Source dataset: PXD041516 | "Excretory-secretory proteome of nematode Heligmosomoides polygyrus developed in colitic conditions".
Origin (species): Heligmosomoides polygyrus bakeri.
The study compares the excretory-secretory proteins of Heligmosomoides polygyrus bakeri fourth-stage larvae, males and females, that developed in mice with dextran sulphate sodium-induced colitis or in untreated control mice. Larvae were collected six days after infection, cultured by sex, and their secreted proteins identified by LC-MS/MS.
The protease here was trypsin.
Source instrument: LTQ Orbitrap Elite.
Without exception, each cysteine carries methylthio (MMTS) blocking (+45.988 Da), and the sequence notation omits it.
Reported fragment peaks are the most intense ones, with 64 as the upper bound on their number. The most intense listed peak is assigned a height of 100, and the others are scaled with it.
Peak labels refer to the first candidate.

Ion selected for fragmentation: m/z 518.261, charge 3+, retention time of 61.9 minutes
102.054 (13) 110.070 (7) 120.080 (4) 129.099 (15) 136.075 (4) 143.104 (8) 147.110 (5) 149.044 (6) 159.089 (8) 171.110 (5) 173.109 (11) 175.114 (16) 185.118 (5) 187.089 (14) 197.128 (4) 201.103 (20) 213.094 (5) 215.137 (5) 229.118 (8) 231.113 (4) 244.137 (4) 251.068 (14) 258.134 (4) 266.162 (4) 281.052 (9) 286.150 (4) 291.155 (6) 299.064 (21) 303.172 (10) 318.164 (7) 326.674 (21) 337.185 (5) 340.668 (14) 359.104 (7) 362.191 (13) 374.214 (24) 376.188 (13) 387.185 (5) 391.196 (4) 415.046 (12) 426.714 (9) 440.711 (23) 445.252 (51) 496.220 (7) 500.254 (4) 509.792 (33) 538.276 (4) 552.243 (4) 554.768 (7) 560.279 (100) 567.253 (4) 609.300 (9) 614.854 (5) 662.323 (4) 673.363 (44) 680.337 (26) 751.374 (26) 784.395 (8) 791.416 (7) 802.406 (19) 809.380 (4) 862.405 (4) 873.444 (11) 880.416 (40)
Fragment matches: 374.214: y3, 445.252: y4, 560.279: y5, 673.363: y6, 337.185: y6++, 802.406: y7, 873.444: y8, 266.162: b2, 496.220: b4, 609.300: b5, 680.337: b6, 340.668: b6++, 751.374: b7, 376.188: b7++, 880.416: b8, 440.711: b8++, 554.768: b10++, 286.150: y2-NH3, 784.395: y7-H2O, 662.323: b6-H2O, 862.405: b8-H2O, 229.118: internal DL, 102.054: imm(E), 110.070: imm(H)
ID: KHDDLAAELDAAQR
Assignment confidence: 99%
Other contenders: none
Formula: C64H105N21O24; Calculated mass: 1551.7641 Da; Bonds covered: 9 of 13; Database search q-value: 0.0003; Protein match: Myosin-3 (HPBE_LOCUS11362, A0A183FTG3); Protein positions: 1518-1531; Species: Heligmosomoides polygyrus; Observed mass: 1551.761 Da; Order not fixed by the main ion series: K1-H2, A12-R14